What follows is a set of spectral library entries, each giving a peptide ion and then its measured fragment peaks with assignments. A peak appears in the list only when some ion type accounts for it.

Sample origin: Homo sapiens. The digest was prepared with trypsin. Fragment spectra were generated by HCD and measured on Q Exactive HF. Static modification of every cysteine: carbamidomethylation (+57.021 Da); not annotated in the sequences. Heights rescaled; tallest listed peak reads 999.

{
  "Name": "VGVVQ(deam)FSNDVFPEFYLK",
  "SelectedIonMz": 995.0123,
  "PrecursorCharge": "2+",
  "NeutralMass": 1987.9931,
  "peakList": [[147.11,167,"y1"],[157.10,141,"b2"],[201.12,154,"internal-VQ(deam)-CO"],[227.10,117,"internal-PE"],[229.12,269,"internal-VQ(deam)"],[256.17,707,"b3"],[260.20,132,"y2"],[355.23,105,"b4"],[374.17,160,"internal-FPE"],[376.19,93,"internal-VQ(deam)F"],[385.21,291,"internal-GVVQ(deam)"],[423.27,135,"y3"],[484.27,105,"b5"],[570.34,240,"y4"],[650.32,131,"internal-PEFYL"],[699.36,86,"y5"],[779.39,88,"y6-NH3"],[796.43,999,"y6"],[943.50,476,"y7"],[945.48,83,"y16++"],[986.50,92,"precursor-NH3++"],[1042.55,196,"y8"],[1046.52,85,"b10"],[1157.60,173,"y9"],[1271.64,145,"y10"],[1358.67,375,"y11"],[1505.71,278,"y12"],[1634.76,184,"y13"]]
}
Confidence: very high

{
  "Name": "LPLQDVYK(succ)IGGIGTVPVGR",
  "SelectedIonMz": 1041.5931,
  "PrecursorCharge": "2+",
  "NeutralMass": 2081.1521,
  "peakList": [[175.12,287,"y1"],[183.15,182,"a2"],[211.15,217,"b2"],[232.14,126,"y2"],[324.23,69,"b3"],[339.20,212,"internal-PLQ"],[411.24,97,"y4-NH3"],[428.26,766,"y4"],[452.29,108,"b4"],[454.23,259,"internal-PLQD"],[527.33,102,"y5"],[553.30,200,"internal-PLQDV"],[567.32,212,"b5"],[666.39,148,"b6"],[685.41,323,"y7"],[716.37,128,"internal-PLQDVY"],[798.48,76,"y8"],[855.51,197,"y9"],[912.53,999,"y10"],[1025.61,542,"y11"],[1057.56,173,"b8"],[1170.64,110,"b9"],[1253.72,314,"y12"],[1416.80,448,"y13"],[1515.86,163,"y14"],[1630.91,218,"y15"],[1872.01,87,"y17"]]
}
Confidence: high